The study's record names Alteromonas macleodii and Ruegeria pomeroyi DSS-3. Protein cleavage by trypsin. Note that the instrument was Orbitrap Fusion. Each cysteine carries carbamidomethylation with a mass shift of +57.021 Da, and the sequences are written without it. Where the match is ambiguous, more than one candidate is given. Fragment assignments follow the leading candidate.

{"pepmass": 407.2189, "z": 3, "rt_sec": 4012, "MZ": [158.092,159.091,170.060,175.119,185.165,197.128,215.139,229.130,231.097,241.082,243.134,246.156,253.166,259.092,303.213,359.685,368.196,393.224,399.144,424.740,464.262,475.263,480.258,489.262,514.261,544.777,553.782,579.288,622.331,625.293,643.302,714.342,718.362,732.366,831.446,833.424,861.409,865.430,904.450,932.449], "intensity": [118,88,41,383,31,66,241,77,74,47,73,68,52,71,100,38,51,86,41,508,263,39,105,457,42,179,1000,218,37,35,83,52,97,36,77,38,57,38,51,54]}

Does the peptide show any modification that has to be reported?
Nope.

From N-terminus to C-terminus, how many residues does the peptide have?
It contains 10 residues.

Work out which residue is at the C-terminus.
Arginine, i.e. R.

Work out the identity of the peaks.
[(175.119, "y(1) +R"), (246.156, "y(2) +A"), (393.224, "y(3) +F"), (464.262, "y(4) +A"), (579.288, "y(5) +D"), (368.196, "y(6)²⁺ +R"), (424.740, "y(7)²⁺ +L"), (489.262, "y(8)²⁺ +E"), (553.782, "y(9)²⁺ +E"), (243.134, "b(2) +IE"), (158.092, "y(1)-NH3"), (229.130, "y(2)-NH3"), (718.362, "y(6)-NH3"), (359.685, "y(6)-NH3²⁺"), (831.446, "y(7)-NH3"), (480.258, "y(8)-H2O²⁺"), (544.777, "y(9)-H2O²⁺"), (514.261, "b(9)-H2O²⁺"), (215.139, "a(2)"), (231.097, "int. EE-CO"), (241.082, "int. EE-H2O"), (259.092, "int. EE")]

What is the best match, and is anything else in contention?
IEELRDAFAR
Confidence: 0.99

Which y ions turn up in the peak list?
y1, y2, y3, y4, y5, y6, y7, y8 and y9.

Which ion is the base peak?
The identity of the m/z 553.782 peak is y(9)²⁺: the last 9 residues (EELRDAFAR), charge 2+.